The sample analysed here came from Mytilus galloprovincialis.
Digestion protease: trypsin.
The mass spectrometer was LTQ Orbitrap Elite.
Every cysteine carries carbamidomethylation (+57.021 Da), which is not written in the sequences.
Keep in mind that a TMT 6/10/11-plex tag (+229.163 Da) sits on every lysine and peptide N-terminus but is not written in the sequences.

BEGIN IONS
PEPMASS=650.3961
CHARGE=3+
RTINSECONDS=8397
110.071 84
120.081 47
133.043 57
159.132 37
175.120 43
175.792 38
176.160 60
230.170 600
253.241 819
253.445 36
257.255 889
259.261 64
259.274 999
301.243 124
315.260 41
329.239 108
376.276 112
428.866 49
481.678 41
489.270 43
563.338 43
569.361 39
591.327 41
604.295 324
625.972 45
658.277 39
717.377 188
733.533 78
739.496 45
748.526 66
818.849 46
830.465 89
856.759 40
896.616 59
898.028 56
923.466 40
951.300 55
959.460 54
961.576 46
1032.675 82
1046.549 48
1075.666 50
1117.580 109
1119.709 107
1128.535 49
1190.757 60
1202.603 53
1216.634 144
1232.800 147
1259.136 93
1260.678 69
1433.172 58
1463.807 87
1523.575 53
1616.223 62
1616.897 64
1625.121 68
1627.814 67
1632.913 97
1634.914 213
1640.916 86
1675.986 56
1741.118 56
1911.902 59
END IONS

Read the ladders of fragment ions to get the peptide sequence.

Neutral precursor mass: 1948.166 Da, from m/z 650.3961 at charge 3+.

y fragments, read from the C-terminus, starting with one water and one proton (19.018):
y1 376.276: +357.258 = K(+229.16)
y2 733.533: +357.257 = K(+229.16)
y(n) 1032.675: +299.142 = an unresolved gap
y(n) 1119.709: +87.034 = S
y(n) 1232.800: +113.091 = L/I
Final y -> MH+: 716.37 = an unresolved gap

b ions, from the N-terminus, starting at a proton (1.007):
b1 329.239: +328.232 = V with the terminal +229.16
b2 489.270: +160.031 = C(+57.02)
b3 604.295: +115.025 = D
b4 717.377: +113.082 = L/I
b5 830.465: +113.088 = L/I
b7 1046.549: +216.084 = a gap that fits D + T, or E + S (order open)
b8 1117.580: +71.031 = A
b9 1216.634: +99.054 = V
The gap from the last b ion to the whole peptide (MH+, less water) is 714.53, which corresponds to tentatively K(+229.16) + K(+229.16)

Given the precursor mass, the b ion at 1046.549 and the y ion at 1032.675 break bonds that are 129.04 apart: E

Sequence matched: VCDILSEAVKK (theoretical mass 1948.164 Da). The steps do not tell L from I, so the letters chosen there are not shown by the ladders.

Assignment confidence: secure
Peak identities: 376.276 (y1), 733.533 (y2), 1032.675 (y5), 1119.709 (y6), 1232.800 (y7), 329.239 (b1), 489.270 (b2), 604.295 (b3), 717.377 (b4), 830.465 (b5), 1046.549 (b7), 1117.580 (b8), 1216.634 (b9), 301.243 (a1), 133.043 (imm. C(cam)), 230.170 (whole tag)